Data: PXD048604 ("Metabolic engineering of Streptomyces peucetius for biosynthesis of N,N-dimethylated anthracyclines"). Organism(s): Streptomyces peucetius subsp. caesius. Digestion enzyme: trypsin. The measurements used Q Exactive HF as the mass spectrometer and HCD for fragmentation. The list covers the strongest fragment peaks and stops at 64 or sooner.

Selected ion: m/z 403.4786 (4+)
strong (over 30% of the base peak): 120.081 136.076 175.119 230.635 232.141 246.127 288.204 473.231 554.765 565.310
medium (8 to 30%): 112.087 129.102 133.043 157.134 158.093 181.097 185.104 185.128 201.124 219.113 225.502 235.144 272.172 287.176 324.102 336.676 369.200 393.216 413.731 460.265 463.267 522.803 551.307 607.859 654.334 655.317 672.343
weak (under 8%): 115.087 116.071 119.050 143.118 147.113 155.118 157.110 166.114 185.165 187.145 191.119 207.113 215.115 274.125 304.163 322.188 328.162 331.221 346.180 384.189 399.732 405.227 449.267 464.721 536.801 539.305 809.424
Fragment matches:
175.119: y1+ +R
232.141: y2+ +G
369.200: y3+ +H
185.104: y3++
539.305: y5+ +GI
413.731: b7++
463.267: b8++ +V
536.801: b9++ +F
565.310: b10++ +G
157.110: y1-H2O+
158.093: y1-NH3+
215.115: y2-NH3+
809.424: b7-NH3+
185.165: a2+
112.087: R-NH3 immonium
120.081: F immonium
Proposed sequence: LVRGDREVFGIHGR
Assignment confidence: 99%
Modified residues: none
Formula: C70H115N25O19
Theoretical neutral mass: 1609.8801 Da
Mass error: +3.2 ppm
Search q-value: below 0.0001
From protein: PhoH family protein (OGH68_23550, A0ABY6IBA5)
Residues: 220-233
Measured neutral mass: 1609.885 Da